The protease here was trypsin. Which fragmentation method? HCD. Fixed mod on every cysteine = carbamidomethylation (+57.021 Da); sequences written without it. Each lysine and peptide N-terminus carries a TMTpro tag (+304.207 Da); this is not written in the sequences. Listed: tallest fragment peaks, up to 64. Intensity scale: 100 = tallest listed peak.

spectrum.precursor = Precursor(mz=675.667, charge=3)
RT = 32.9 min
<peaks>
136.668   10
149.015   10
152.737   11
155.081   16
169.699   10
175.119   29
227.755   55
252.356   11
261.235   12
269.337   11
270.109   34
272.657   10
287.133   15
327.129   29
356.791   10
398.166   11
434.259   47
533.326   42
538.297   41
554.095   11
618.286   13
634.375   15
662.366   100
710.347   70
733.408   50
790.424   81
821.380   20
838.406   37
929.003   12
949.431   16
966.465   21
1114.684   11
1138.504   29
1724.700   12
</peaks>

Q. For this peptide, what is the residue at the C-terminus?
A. Arginine, R.

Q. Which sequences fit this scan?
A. EVEAGPGDQQGDSYLR, 99%

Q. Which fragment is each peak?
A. 155.081 int GP, 175.119 y(1), 270.109 int PGD, 327.129 int GPGD, 398.166 int PGDQ, 434.259 b(1), 533.326 b(2), 538.297 y(4), 618.286 y(11)^2+, 634.375 a(3), 662.366 b(3), 710.347 y(6), 733.408 b(4), 790.424 b(5), 821.380 y(7)-NH3, 838.406 y(7), 949.431 y(8)-NH3, 966.465 y(8), 1138.504 y(10)

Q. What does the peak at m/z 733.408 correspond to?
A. m/z 733.408 represents b(4), namely the first 4 residues (EVEA), charge 1+.

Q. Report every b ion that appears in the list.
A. b1, b2, b3, b4 and b5.

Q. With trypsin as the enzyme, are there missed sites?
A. None were missed.

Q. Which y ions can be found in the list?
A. y1, y4, y6, y7, y8, y10 and y11.